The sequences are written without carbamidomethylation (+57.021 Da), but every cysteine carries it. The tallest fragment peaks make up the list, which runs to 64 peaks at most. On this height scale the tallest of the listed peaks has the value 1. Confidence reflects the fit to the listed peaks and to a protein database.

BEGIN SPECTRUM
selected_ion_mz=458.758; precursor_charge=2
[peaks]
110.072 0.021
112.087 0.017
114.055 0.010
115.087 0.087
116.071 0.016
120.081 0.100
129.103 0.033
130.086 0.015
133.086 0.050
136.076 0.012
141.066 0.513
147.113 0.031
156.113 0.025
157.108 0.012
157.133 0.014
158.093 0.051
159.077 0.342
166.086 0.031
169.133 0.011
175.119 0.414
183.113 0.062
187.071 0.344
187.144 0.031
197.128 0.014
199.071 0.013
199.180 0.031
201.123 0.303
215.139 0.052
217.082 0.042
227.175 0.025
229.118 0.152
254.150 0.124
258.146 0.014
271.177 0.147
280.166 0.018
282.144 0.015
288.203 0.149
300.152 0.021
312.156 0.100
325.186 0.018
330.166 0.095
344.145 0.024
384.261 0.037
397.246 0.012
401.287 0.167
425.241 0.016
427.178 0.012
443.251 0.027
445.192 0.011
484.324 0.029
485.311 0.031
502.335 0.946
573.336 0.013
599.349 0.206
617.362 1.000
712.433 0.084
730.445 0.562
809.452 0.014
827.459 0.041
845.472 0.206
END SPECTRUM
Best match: ADLDTLLR
Reliability: high
Mods: none
Peaks accounted for: imm R-NH3 112.09 | y1-H2O 157.11 | y1-NH3 158.09 | a2 159.08 | y1 175.12 | b2 187.07 | internal-TL-CO 187.14 | internal-TL-H2O 197.13 | internal-DT-H2O 199.07 | internal-LL-CO 199.18 | internal-DL-CO 201.12 | internal-TL 215.14 | internal-DT 217.08 | internal-LL 227.18 | internal-DL 229.12 | y2-NH3 271.18 | b3-H2O 282.14 | y2 288.20 | b3 300.15 | internal-LDT-H2O 312.16 | internal-LDT 330.17 | internal-DLD 344.15 | y3-NH3 384.26 | y3 401.29 | internal-LDTL 443.25 | internal-DLDT 445.19 | y4-H2O 484.32 | y4-NH3 485.31 | y4 502.34 | y5-H2O 599.35 | y5 617.36 | y6-H2O 712.43 | y6 730.45 | y7-H2O 827.46 | y7 845.47

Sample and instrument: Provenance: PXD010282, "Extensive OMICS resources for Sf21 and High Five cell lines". Species in the dataset: Spodoptera frugiperda and Trichoplusia ni. Recorded for this sample: strain: Sf21; material: cells; extract: tryptic peptides, high pH reversed-phase prefractionated; method: MaxQuant Andromeda peak list, HCD FTMS. Proteolytic enzyme: trypsin. The software merged each recognised isotope cluster into one peak at charge 1.